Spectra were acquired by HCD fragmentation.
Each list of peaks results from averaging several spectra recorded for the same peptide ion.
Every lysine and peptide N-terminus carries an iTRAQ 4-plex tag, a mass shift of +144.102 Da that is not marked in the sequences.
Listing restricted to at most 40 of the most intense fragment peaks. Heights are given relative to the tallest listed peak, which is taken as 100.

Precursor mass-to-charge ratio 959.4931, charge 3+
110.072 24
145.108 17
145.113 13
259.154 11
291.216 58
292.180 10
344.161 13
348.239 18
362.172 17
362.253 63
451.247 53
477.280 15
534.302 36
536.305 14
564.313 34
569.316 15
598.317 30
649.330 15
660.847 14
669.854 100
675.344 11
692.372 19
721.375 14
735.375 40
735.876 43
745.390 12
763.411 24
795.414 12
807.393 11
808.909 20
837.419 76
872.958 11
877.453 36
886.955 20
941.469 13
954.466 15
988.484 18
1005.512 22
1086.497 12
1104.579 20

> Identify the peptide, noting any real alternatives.
* FMLAKEESNMFGVVQNAQSDAK (prob. 99%)

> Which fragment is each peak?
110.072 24 unknown
145.108 17 whole tag
145.113 13 unknown
259.154 11 unknown
291.216 58 y1
292.180 10 b1
344.161 13 unknown
348.239 18 unknown
362.172 17 unknown
362.253 63 y2
451.247 53 unknown
477.280 15 y3
534.302 36 unknown
536.305 14 b3
564.313 34 y4
569.316 15 b7^2
598.317 30 unknown
649.330 15 unknown
660.847 14 b9-18^2
669.854 100 b9^2
675.344 11 y5-17
692.372 19 y5
721.375 14 unknown
735.375 40 b10^2
735.876 43 b10^2+i
745.390 12 unknown
763.411 24 y6
795.414 12 unknown
807.393 11 unknown
808.909 20 b11^2
837.419 76 b12^2
872.958 11 unknown
877.453 36 y7
886.955 20 b13^2
941.469 13 unknown
954.466 15 unknown
988.484 18 y8-17
1005.512 22 y8
1086.497 12 unknown
1104.579 20 y9

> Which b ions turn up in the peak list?
b1, b3, b7, b9, b10, b11, b12 and b13.